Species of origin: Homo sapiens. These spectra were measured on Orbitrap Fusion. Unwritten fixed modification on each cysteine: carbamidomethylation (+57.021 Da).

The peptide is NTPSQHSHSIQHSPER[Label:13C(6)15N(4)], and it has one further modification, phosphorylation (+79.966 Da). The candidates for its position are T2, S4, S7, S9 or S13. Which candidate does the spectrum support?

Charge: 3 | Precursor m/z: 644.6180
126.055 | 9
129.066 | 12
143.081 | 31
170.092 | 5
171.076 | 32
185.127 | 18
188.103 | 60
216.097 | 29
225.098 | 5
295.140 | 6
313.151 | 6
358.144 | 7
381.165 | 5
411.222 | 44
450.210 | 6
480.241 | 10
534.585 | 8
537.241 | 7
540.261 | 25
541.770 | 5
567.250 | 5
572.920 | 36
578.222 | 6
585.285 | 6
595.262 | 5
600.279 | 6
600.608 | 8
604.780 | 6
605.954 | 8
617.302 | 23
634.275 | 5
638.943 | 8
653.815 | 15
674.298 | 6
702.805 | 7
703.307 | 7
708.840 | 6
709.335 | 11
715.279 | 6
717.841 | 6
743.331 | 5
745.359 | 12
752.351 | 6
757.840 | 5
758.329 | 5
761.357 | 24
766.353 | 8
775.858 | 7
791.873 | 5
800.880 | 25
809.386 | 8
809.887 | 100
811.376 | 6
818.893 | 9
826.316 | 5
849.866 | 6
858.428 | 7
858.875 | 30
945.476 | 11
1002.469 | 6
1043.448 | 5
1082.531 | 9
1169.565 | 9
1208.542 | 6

Site = S13; peptide = NTPSQHSHSIQHS[Phospho]PER[Label:13C(6)15N(4)]. y(5) 2+ at 358.144, y(4) at 578.222 and y(5) at 715.279 can be explained by S13 but not by S9. The fragment evidence, y(5) 2+ at 358.144, y(4) at 578.222 and y(5) at 715.279, agrees with S13 but not with S7. y(5) 2+ at 358.144, y(11) 2+ at 702.805 and y(5) at 715.279 will fit S13 but will not fit S4.

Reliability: 99%
Annotation: 185.127 is y(1) | 188.103 is a(2) | 216.097 is b(2) | 225.098 is internal HS | 295.140 is b(3)-H2O | 313.151 is b(3) | 358.144 is y(5) 2+ | 411.222 is y(3) | 450.210 is internal PSQH | 480.241 is y(4)-H3PO4 | 537.241 is internal PSQHS | 541.770 is y(9)-H3PO4 2+ | 572.920 is y(14) 3+ | 578.222 is y(4) | 585.285 is y(10)-H3PO4 2+ | 600.279 is b(11)-H2O 2+ | 617.302 is y(5)-H3PO4 | 634.275 is y(10) 2+ | 638.943 is p-NH3 3+ | 653.815 is y(11)-H3PO4 2+ | 674.298 is internal PSQHSH | 702.805 is y(11) 2+ | 703.307 is y(11) 2+ isotope | 715.279 is y(5) | 717.841 is y(12)-H3PO4 2+ | 745.359 is y(6)-H3PO4 | 761.357 is y(13)-H3PO4 2+ | 809.887 is y(14)-H3PO4 2+ | 826.316 is y(6)-NH3 | 849.866 is y(14)-H2O 2+ | 858.875 is y(14) 2+ | 945.476 is y(8)-H3PO4 | 1043.448 is y(8) | 1082.531 is y(9)-H3PO4 | 1169.565 is y(10)-H3PO4